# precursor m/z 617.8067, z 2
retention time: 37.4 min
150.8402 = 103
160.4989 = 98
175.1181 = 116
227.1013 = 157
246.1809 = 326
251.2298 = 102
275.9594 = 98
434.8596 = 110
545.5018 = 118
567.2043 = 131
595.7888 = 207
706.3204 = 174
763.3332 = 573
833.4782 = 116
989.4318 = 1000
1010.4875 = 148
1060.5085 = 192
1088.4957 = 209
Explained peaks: 246.1809 (y2 +VK), 706.3204 (b6), 763.3332 (b7 +G), 989.4318 (b9 +PE), 1088.4957 (b10 +V), 1060.5085 (a10), 227.1013 (int PE)
Peptide call: TRDEGFGPEVK
ID confidence: 90%
Competing matches: none in contention
Calculated monoisotopic mass: 1233.5990 Da
Mass error: -0.1 ppm
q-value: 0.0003
Protein match: Glutamyl-tRNA(Gln) amidotransferase subunit A (gatA, O66610)
Position in protein: 339-349
Protein's organism: Aquifex aeolicus
Measured neutral mass: 1233.599 Da

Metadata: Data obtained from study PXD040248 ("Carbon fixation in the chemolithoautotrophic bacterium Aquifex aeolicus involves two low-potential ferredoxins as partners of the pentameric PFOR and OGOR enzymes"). The material is from Aquifex aeolicus. The sample: strain: VF5; material: cells; medium: SME mineral medium with H2/CO2 and thiosulfate; time: late exponential phase; extract: soluble fraction. The proteins underwent trypsin digestion. Fragment spectra were generated by HCD and measured on Q Exactive.